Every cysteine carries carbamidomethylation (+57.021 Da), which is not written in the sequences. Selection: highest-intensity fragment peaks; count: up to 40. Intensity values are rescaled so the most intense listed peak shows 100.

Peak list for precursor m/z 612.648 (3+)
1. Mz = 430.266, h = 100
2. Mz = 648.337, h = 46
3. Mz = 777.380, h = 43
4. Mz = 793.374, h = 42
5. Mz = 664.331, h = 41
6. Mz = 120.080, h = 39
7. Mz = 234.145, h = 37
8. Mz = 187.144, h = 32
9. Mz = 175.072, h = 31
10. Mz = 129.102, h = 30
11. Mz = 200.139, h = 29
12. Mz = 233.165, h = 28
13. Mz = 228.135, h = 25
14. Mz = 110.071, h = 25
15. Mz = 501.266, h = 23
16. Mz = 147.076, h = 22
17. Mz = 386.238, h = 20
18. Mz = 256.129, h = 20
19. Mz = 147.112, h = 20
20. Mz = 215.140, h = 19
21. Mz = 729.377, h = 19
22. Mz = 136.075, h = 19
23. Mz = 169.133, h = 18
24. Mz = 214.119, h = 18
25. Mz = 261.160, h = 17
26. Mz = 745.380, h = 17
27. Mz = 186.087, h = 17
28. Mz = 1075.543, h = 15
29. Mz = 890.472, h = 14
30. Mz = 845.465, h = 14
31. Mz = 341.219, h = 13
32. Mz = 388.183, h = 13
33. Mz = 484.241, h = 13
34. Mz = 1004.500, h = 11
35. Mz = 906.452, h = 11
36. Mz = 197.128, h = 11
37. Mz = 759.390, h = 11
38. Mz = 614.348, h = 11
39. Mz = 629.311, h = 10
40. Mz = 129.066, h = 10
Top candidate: SSVNLLM[+15.9949]ANLESMPVSK (95%)
Monoisotopic mass: 1834.9169 Da
Matched intensity: 61%
Cleavages seen: 12 of 16
Labelled peaks: 430.266 is y4, 648.337 is y6, 777.380 is y7, 234.145 is y2, 175.072 is b2, 129.102 is y1-H2O, 200.139 is NL-CO internal, 228.135 is NL internal, 501.266 is b5, 147.076 is a2, 256.129 is b3-H2O, 147.112 is y1, 169.133 is PV-CO internal, 214.119 is VN internal, 186.087 is AN internal, 1075.543 is y10, 890.472 is y8, 341.219 is NLL internal, 388.183 is b4, 484.241 is b5-NH3, 1004.500 is y9, 197.128 is PV internal, 614.348 is b6

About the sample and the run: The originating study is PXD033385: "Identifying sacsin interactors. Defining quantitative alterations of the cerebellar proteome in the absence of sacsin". The study's record names Homo sapiens and Mus musculus. The sample: strain: C57BL/6; material: cerebellum; genotype: wild type; extract: whole tissue lysate (8 M urea); method: Orbitrap Exploris 480. The enzyme used for digestion was trypsin. Fragmentation was carried out by HCD.